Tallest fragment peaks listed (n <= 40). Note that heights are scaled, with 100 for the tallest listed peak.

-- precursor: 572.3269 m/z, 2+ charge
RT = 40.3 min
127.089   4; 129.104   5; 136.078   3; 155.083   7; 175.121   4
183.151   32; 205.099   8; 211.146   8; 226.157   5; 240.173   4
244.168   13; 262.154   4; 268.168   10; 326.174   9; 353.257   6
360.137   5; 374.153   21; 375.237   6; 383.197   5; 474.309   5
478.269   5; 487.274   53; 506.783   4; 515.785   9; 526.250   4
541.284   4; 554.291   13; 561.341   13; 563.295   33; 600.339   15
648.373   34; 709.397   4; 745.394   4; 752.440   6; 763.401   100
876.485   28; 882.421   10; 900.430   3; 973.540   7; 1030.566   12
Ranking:
#1 LGPIDSSVLSR	firm, 99%
Modifications: none; Chemical formula: C49H86N14O17; Calculated mass: 1142.6295 Da; Mass error: +8.5 ppm; Share of listed intensity explained: 70%; Protein: Monoglyceride lipase (MGLL, Q99685); Order not shown by the fragments: none
Assigned peaks: 127.089 is internal GP-CO; 155.083 is internal GP; 175.121 is y1; 183.151 is internal PI-CO; 211.146 is internal PI; 240.173 is a3; 262.154 is y2; 268.168 is b3; 326.174 is internal PID; 375.237 is y3; 383.197 is internal GPID; 474.309 is y4; 478.269 is b5-H2O; 487.274 is y9++; 506.783 is y10-H2O++; 515.785 is y10++; 561.341 is y5; 648.373 is y6; 745.394 is y7-H2O; 763.401 is y7; 876.485 is y8; 973.540 is y9; 1030.566 is y10

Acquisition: Sample organism: Homo sapiens. The fragmentation method was HCD.